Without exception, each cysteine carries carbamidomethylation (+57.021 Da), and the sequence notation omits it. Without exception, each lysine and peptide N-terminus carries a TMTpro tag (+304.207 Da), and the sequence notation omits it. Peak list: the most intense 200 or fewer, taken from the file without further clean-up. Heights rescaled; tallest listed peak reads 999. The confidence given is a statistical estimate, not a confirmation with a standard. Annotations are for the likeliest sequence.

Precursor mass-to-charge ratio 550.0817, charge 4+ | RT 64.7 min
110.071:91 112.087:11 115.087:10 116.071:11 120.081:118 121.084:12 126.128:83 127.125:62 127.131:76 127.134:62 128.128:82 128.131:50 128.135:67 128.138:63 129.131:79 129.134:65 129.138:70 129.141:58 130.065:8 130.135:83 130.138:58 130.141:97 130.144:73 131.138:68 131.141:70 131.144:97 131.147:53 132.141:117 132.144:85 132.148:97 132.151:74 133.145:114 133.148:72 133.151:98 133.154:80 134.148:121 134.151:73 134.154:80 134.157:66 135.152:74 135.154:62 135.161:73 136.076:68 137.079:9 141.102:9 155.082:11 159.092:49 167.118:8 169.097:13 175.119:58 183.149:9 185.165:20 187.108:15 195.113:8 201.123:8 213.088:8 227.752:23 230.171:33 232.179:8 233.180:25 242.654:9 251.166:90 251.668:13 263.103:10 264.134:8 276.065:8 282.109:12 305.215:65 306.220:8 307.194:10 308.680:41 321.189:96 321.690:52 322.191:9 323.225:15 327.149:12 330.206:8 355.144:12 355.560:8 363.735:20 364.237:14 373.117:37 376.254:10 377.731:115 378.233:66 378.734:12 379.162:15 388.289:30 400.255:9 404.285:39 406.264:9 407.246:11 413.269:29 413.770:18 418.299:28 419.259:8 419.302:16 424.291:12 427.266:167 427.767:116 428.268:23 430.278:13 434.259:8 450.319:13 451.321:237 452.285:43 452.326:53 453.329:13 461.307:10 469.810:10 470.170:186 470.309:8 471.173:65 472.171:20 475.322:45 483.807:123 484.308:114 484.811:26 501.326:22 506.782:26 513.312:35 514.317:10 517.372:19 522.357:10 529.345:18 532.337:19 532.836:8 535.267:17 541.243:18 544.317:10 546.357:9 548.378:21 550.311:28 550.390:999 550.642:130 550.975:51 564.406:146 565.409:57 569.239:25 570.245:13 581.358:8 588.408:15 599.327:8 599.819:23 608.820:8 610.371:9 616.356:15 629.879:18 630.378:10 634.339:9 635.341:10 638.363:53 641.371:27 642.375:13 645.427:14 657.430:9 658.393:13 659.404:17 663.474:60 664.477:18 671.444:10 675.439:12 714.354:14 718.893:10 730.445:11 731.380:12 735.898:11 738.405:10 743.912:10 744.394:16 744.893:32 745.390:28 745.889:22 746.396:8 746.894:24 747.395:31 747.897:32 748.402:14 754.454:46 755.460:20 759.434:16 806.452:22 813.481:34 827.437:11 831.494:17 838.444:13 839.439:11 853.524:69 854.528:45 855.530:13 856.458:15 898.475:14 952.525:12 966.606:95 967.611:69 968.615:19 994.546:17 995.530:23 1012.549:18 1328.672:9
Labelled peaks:
- y1 +K, 451.32
- y2 +I, 564.41
- y3 +V, 663.47
- y8++, 616.36
- b1 +A, 376.25
- b2 +H, 513.31
- b3 +Q, 641.37
- b3++, 321.19
- b4 +L, 754.45
- b4++, 377.73
- b5 +V, 853.52
- b5++, 427.27
- b6 +L, 966.61
- b6++, 483.81
- b7++ +P, 532.34
- int. PPC, 355.14
- int. PCD, 373.12
- int. PPCD, 470.17
- int. PPCDV, 569.24
- Imm-H, 110.07
- cleaved tag, 305.22
- tag reporter, 126.13
- tag reporter, 127.13
- tag reporter, 127.13
- tag reporter, 127.13
- tag reporter, 128.13
- tag reporter, 128.13
- tag reporter, 128.14
- tag reporter, 128.14
- tag reporter, 129.13
- tag reporter, 129.13
- tag reporter, 129.14
- tag reporter, 129.14
- tag reporter, 130.14
- tag reporter, 130.14
- tag reporter, 130.14
- tag reporter, 130.14
- tag reporter, 131.14
- tag reporter, 131.14
- tag reporter, 131.14
- tag reporter, 131.15
- tag reporter, 132.14
- tag reporter, 132.14
- tag reporter, 132.15
- tag reporter, 132.15
- tag reporter, 133.15
- tag reporter, 133.15
- tag reporter, 133.15
- tag reporter, 133.15
- tag reporter, 134.15
- tag reporter, 134.15
- tag reporter, 134.15
- tag reporter, 134.16
- tag reporter, 135.15
- tag reporter, 135.15
- tag reporter, 135.16
- cleaved tag 13C, 306.22
- b3++ 13C, 321.69
- b3++ 13C2, 322.19
- b4++ 13C, 378.23
- b4++ 13C2, 378.73
- b5++ 13C, 427.77
- b5++ 13C2, 428.27
- y1 13C, 452.33
- y1 13C2, 453.33
- int. PPCD 13C, 471.17
- b6++ 13C, 484.31
- b6++ 13C2, 484.81
- b2 13C, 514.32
- b7++ 13C, 532.84
- y2 13C, 565.41
- int. PPCDV 13C, 570.25
- b3 13C, 642.38
- y3 13C, 664.48
- b4 13C, 755.46
- b5 13C, 854.53
- b5 13C2, 855.53
- b6 13C, 967.61
- b6 13C2, 968.62
Assignment: AHQLVLPPCDVVIK, high
Mods: only the fixed ones
Explained intensity: 61%
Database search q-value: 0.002
Measured neutral mass: 2196.298 Da

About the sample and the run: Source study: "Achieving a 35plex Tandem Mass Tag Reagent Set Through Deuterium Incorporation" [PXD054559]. Taxon: Homo sapiens. Sample details: material: cells. Proteins were proteolysed with trypsin. Fragmentation was carried out by HCD.